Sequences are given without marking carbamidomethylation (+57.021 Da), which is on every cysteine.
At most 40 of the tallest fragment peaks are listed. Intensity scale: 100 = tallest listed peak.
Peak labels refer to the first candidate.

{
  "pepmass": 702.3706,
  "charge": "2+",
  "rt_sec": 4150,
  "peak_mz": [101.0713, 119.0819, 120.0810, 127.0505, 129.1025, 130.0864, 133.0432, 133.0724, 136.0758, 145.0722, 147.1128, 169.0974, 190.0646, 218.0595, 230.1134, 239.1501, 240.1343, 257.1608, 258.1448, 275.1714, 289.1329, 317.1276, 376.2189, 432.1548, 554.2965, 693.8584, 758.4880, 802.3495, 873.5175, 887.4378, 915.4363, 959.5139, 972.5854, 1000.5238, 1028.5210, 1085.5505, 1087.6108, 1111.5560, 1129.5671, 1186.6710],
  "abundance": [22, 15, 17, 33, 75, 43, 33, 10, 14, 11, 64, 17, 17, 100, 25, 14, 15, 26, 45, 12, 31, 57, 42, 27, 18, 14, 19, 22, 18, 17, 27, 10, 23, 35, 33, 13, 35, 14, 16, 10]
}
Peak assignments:
147.1128,y1 +K
275.1714,y2 +Q
376.2189,y3 +T
758.4880,y6 +RLI
873.5175,y7 +D
972.5854,y8 +V
1087.6108,y9 +D
1186.6710,y10 +V
218.0595,b2 +CG
317.1276,b3 +V
432.1548,b4 +D
802.3495,b7 +VDR
915.4363,b8 +L
1028.5210,b9 +I
1129.5671,b10 +T
129.1025,y1-H2O
130.0864,y1-NH3
257.1608,y2-H2O
258.1448,y2-NH3
1111.5560,b10-H2O
133.0432,a1
190.0646,a2
289.1329,a3
887.4378,a8
1000.5238,a9
693.8584,precursor-NH3^2+
230.1134,internal-TQ
101.0713,immonium Q
Assignment: CGVDVDRLITQK
Conf.: 0.99
Molecular formula: C58H102N18O20S | Monoisotopic mass: 1402.7238 Da | Matched intensity: 83% | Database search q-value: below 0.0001 | Organism: Mus musculus | Measured neutral mass: 1402.727 Da

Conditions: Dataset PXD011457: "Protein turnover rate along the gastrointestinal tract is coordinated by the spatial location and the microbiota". Species of origin: Mus musculus. The sample: fraction: SAX fraction pH 11. Enzymatic digestion was performed using trypsin. Which fragmentation method? HCD.